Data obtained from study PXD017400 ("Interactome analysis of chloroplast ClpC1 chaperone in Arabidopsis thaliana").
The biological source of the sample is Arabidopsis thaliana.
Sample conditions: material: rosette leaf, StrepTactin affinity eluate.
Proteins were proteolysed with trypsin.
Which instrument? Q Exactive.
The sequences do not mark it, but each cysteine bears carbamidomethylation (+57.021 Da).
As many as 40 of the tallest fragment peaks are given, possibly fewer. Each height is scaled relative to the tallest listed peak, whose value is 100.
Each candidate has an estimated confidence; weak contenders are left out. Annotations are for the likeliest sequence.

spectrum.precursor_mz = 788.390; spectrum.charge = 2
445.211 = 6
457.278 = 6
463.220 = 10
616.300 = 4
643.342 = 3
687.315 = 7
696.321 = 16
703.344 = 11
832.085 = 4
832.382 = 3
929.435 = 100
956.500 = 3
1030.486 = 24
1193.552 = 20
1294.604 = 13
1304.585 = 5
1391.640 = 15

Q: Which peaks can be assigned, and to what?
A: 445.211 = y4-NH3; 463.220 = int(PTYT); 616.300 = y6; 687.315 = y13-H2O++; 696.321 = y13++; 703.344 = y7; 832.382 = y8; 929.435 = y9; 1030.486 = y10; 1193.552 = y11; 1294.604 = y12; 1391.640 = y13

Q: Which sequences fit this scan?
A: ALPTYTPESPGDATR
Probability correct: 99%
Alternative assignments: nothing close

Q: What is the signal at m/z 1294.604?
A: The ion y12 gives the peak at m/z 1294.604; it corresponds to the last 12 residues (TYTPESPGDATR), charge 1+.

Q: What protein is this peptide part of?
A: Transketolase-1, chloroplastic (TKL-1, Q8RWV0), residues 420 to 434; the same sequence is also encoded elsewhere (other genes: 1).